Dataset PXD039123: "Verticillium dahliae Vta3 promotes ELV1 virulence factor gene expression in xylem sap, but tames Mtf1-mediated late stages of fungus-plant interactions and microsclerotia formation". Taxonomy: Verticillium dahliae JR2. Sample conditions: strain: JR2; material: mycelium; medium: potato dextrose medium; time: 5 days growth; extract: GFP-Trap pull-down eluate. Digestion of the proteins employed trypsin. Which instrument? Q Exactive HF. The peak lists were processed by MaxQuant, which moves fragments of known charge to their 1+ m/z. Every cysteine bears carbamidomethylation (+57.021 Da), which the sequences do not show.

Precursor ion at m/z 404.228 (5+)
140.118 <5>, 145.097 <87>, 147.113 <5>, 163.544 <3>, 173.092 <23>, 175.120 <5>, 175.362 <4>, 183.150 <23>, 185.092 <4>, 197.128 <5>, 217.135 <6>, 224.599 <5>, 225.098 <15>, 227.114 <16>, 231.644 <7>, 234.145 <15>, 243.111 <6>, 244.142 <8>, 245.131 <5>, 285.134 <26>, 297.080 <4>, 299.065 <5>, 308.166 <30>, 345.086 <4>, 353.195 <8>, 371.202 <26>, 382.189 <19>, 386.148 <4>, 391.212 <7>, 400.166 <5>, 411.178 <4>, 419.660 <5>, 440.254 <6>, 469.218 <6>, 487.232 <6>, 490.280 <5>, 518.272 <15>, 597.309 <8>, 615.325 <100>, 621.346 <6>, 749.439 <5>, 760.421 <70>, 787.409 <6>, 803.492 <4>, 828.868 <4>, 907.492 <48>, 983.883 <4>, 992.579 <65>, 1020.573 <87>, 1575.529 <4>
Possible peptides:
  SRFVNRFLPITAPFHSK 99%
Share of listed intensity explained: 84%; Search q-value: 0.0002; Measured neutral mass: 2016.104 Da; Order taken from the database: S1-R2, N5-R6, P9-I10, T11-A12
Annotation:
internal TA-CO: 145.097
y(1): 147.113
internal TA: 173.092
internal PF-CO: 217.135
internal HS: 225.098
b(2)-NH3: 227.114
y(2): 234.145
b(2): 244.142
internal PF: 245.131
internal FH: 285.134
y(5)^2+: 308.166
y(3)-H2O: 353.195
y(3): 371.202
internal PFH: 382.189
b(3): 391.212
internal PFHS: 469.218
b(4): 490.280
y(4): 518.272
y(5)-H2O: 597.309
y(5): 615.325
b(6): 760.421
y(7): 787.409
b(7): 907.492
a(8): 992.579
b(8): 1020.573